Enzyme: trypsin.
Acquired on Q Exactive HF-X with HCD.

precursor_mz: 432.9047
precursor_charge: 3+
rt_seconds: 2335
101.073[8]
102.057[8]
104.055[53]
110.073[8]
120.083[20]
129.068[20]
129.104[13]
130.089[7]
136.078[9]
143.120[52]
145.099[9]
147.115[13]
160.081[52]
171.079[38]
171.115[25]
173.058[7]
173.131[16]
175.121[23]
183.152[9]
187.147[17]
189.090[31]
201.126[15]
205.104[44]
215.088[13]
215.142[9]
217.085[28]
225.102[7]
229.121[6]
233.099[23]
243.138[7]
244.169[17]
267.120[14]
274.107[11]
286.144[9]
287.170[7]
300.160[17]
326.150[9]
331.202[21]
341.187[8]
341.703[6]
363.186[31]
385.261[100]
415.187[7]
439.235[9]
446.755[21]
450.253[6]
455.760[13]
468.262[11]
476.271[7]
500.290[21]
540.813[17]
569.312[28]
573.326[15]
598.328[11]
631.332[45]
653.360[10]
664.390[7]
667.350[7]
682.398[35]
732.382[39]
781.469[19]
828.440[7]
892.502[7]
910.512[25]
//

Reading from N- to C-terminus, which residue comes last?
Lysine (K)

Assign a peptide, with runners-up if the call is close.
TDGIEVLTHSPK, probability 0.99

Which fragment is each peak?
102.06 → imm E
110.07 → imm H
129.10 → y1-H2O
130.09 → y1-NH3
147.12 → y1
189.09 → a2
217.09 → b2
244.17 → y2
274.11 → b3
286.14 → int DGI
300.16 → int GIE
326.15 → int THS
331.20 → y3
341.70 → y6++
415.19 → int DGIE
439.24 → int LTHS
446.76 → y8-H2O++
450.25 → y4-H2O
455.76 → y8++
468.26 → y4
540.81 → y10++
569.31 → y5
598.33 → y11++
664.39 → y6-H2O
682.40 → y6
781.47 → y7
892.50 → y8-H2O
910.51 → y8

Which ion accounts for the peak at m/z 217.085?
The peak at m/z 217.085 belongs to b2, i.e. the first 2 residues (TD), charge 1+.